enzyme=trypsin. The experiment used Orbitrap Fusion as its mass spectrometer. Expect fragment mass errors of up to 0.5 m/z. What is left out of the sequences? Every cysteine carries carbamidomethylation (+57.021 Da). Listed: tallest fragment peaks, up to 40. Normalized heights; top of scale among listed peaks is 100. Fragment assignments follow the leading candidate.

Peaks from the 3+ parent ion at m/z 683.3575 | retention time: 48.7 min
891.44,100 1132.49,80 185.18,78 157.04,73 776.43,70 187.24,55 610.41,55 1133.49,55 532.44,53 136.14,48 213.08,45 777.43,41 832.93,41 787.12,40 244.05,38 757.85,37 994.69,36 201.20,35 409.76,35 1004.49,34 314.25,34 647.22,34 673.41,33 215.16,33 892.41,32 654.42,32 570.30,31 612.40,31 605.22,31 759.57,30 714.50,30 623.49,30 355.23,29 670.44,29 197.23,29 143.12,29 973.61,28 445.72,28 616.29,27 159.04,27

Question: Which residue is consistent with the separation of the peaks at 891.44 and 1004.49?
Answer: The match is leucine or isoleucine (L/I): gap 113.05, residue mass 113.08.

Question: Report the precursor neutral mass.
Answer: Mass (neutral) 2047.051 Da, computed as (m/z − 1.00728) × 3.

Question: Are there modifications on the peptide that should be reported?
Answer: None.

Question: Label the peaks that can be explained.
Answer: {"y5": 532.44, "y7 +DE": 776.43, "y8 +D": 891.44, "y9 +L": 1004.49, "y11 +GA": 1132.49, "y12++ +L": 623.49, "b2 +AL": 185.18, "b3 +E": 314.25, "b9": 973.61, "imm Y": 136.14, "y7 13C": 777.43, "y8 13C": 892.41, "y11 13C": 1133.49}

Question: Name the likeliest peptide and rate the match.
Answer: ALEVLNYLGALDDEGNLTK, 0.99

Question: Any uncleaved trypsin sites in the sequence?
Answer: No.

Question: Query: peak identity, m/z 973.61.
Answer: Identity of m/z 973.61: b9 - the first 9 residues (ALEVLNYLG), charge 1+.

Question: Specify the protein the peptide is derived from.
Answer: Probable pre-mRNA-splicing factor ATP-dependent RNA helicase DEAH3 (At2g47250, O22899), residues 470 to 488; it is shared, with other genes numbering 2.